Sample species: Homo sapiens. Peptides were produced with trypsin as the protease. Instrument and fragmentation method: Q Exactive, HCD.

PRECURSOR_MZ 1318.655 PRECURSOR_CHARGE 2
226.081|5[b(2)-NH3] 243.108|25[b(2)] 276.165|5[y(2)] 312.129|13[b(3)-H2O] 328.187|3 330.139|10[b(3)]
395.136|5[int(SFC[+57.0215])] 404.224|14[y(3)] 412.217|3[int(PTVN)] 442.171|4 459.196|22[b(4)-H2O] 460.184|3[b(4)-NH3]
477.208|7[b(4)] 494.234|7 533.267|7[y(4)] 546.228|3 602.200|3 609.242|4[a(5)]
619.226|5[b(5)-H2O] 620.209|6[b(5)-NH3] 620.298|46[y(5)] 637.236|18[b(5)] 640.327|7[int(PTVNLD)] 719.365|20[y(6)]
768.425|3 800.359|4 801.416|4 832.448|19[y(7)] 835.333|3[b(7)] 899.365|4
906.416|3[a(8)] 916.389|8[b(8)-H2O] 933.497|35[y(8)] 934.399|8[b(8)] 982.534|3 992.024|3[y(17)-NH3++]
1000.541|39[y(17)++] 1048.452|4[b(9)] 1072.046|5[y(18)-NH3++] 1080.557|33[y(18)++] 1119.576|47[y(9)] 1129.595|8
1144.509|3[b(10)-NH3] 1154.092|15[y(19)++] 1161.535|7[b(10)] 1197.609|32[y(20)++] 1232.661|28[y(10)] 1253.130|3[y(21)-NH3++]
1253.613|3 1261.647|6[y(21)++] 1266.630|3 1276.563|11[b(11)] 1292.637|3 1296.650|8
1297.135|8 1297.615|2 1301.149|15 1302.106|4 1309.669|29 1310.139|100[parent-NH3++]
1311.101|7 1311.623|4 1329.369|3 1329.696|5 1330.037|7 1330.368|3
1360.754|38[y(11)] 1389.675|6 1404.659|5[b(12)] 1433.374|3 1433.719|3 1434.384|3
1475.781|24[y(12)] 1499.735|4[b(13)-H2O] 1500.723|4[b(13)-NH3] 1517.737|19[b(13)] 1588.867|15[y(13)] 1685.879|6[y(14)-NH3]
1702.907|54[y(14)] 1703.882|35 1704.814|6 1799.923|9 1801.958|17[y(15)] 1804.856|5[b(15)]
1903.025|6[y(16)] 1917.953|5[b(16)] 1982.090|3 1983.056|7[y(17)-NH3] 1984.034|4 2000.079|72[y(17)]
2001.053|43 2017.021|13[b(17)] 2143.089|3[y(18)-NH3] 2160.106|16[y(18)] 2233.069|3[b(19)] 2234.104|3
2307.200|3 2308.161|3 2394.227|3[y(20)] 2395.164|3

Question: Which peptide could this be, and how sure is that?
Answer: {"NQSFC[+57.0215]PTVNLDKLWTLVSEQTR": "99%"}

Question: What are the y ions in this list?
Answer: y2, y3, y4, y5, y6, y7, y8, y9, y10, y11, y12, y13, y14, y15, y16, y17, y18, y19, y20 and y21.

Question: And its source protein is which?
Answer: Large ribosomal subunit protein uL15 (RPL27A, P46776), residues 66 to 87.

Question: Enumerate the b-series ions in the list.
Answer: b2, b3, b4, b5, b7, b8, b9, b10, b11, b12, b13, b15, b16, b17 and b19.

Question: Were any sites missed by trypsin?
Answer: 1; cleavage was missed after K12.